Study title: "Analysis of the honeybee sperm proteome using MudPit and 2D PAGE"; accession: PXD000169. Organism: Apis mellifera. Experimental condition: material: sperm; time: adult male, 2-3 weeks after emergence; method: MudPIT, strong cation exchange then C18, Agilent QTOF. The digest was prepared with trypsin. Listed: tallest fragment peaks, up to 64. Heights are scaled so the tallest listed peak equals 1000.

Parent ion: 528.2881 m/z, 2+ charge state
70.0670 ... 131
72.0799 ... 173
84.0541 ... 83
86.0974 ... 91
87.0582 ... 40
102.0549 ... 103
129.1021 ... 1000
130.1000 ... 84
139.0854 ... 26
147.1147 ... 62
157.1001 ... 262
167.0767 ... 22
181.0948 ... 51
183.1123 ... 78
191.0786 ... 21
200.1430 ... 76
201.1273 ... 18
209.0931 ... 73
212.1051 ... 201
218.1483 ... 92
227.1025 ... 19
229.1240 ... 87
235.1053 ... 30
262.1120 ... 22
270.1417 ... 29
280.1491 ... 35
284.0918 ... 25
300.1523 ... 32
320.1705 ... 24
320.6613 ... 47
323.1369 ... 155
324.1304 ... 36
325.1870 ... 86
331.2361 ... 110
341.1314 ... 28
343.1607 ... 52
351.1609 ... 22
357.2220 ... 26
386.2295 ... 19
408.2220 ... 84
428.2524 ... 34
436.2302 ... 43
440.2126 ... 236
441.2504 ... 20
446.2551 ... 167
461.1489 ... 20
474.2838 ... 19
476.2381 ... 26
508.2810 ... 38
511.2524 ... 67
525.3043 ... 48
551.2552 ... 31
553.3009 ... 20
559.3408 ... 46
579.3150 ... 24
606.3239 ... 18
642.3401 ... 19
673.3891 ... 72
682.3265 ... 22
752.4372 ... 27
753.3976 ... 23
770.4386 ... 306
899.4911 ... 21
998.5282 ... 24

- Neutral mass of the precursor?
  1054.562 Da, from (m/z − 1.00728) × 2.

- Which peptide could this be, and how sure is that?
  GVEPNIDLAK
P(correct): 0.99
Other candidates: none close

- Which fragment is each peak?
  y1	147.11
y2	218.15
y3	331.24
y4	446.26
y5	559.34
y6	673.39
y7	770.44
y8	899.49
y9	998.53
b2	157.10
y2-H2O	200.14
y2-NH3	201.13
y4-H2O	428.25
y7-H2O	752.44
y7-NH3	753.40
y8-H2O^2+	441.25
b2-H2O	139.09
a2	129.10
int. EP-H2O	209.09
int. PN	212.11
int. EP	227.10
int. DLA	300.15
int. PNI	325.19
int. NID	343.16
int. VEPN	440.21
int. PNIDL	553.30
P immonium	70.07
V immonium	72.08
L/I immonium	86.10
N immonium	87.06
E immonium	102.05

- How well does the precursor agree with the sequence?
  Taking 528.2902 as the calculated m/z, the error equals -4.0 ppm.